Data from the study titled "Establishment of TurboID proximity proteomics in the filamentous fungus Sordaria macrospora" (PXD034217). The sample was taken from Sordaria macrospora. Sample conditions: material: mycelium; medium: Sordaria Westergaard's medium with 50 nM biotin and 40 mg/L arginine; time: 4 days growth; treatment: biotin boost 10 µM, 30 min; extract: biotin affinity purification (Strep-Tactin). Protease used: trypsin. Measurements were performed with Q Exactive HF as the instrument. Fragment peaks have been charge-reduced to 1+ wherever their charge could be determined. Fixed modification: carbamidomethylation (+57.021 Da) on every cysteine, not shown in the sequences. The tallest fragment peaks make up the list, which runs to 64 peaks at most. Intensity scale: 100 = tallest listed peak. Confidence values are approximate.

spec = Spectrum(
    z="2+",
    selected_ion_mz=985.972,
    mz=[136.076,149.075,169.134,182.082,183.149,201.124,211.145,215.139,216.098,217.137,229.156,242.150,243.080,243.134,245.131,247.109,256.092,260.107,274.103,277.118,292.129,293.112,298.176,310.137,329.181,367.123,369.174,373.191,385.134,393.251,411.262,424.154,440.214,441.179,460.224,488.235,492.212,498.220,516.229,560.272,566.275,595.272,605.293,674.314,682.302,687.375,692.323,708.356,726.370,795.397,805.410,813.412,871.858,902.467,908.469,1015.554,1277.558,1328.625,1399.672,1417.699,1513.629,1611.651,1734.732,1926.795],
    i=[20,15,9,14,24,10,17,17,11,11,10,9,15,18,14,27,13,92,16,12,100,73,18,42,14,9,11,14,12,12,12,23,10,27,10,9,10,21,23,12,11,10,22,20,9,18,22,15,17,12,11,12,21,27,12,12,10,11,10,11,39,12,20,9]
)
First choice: LEDGTPISLFESGAIMQY
Match probability: 90%
Modified residues: none | Cleavages seen: 8 of 17 | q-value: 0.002 | Protein match: Glutathione S-transferase (SMACR_04477, A0A8S9A1Q6) | Taxon: Sordaria macrospora | Cleavage: one end was not made by the enzyme | Stretches of unproven order: L1-E2, D3-T5, P6-I7, L9-A14
Assignments: y2-18 (292.13) | y2-17 (293.11) | y2 (310.14) | y3 (441.18) | b5 (516.23) | y3-17 (424.15) | b5-18 (498.22) | immonium Y (136.08) | int(PIS) (298.18) | b2 (243.13) | int(PISLFE) (687.38) | a2 (215.14) | b7 (726.37) | int(DGT) (274.10) | b7-18 (708.36) | int(SGAI) (329.18) | y1 (182.08) | int(IMQ) (373.19) | int(DGT-18) (256.09) | b9-18 (908.47) | b8 (813.41) | b8-18 (795.40) | int(PISL) (411.26) | b13-18 (1328.63) | int(SGA) (216.10) | b14 (1417.70) | b14-18 (1399.67) | b6-18 (595.27) | int(GAI) (242.15) | a5 (488.24)